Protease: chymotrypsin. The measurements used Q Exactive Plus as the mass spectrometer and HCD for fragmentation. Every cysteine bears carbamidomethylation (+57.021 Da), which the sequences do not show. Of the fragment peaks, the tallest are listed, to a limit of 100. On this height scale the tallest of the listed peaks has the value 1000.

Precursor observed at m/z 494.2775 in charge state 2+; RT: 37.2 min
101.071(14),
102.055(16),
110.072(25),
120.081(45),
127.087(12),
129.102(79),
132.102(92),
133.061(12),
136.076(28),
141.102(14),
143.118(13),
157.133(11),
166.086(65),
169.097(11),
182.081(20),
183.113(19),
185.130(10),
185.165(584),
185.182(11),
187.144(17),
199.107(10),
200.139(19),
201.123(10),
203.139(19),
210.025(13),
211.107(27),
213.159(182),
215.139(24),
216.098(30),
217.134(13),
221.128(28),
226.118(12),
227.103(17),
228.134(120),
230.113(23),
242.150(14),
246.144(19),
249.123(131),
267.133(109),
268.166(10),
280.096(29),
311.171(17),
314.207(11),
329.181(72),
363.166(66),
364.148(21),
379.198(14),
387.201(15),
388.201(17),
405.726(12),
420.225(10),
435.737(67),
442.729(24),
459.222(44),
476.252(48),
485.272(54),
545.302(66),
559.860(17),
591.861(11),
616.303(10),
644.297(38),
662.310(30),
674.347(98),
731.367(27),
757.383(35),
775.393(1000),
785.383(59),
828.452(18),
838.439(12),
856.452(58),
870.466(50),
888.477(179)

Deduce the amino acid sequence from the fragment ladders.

The 2+ precursor at m/z 494.2775 corresponds to a neutral mass of 986.540 Da.

The y series is read from the C-terminus and starts from water plus a proton (19.018):
y1 132.102: +113.084 = L/I
y2 203.139: +71.037 = A
y 545.302: +342.163 = a gap (could be R + W, in either order)
y 674.347: +129.045 = E
y 775.393: +101.046 = T
y 888.477: +113.084 = L/I
From the last y ion to the intact peptide (MH+): 99.07 = V

Reading the b ions from the N-terminus, with a proton (1.007) as the start:
b2 213.159: +212.152 = a gap (could be L/I + V, in either order)
b3 314.207: +101.048 = T
b 856.452: +542.245 = a stretch of undetermined residues
From the end of the b ladder to the whole peptide (MH+, less water): 113.09 = L/I

Result: VLTE<342.163>AL, incomplete where a mass is shown. Read L as L or I.

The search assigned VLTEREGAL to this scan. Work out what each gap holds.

342.163 = REG (calculated 342.165)
Its calculated mass is 986.540 Da, and the precursor gives 986.540.

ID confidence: 99%
Assignments:
775.393	y_7+
185.165	a_2+
213.159	b_2+
888.477	y_8+
674.347	y_6+
132.102	y_1+
435.737	y_8-H2O++
545.302	y_5+
856.452	b_8+
485.272	precursor-H2O++
870.466	y_8-H2O+
757.383	y_7-H2O+
215.139	internal LT
203.139	y_2+
828.452	a_8+
187.144	internal LT-CO
388.201	y_7++
102.055	imm E
387.201	internal TER
379.198	y_7-H2O++
242.150	y_3-H2O+
838.439	b_8-H2O+
314.207	b_3+
185.130	y_2-H2O+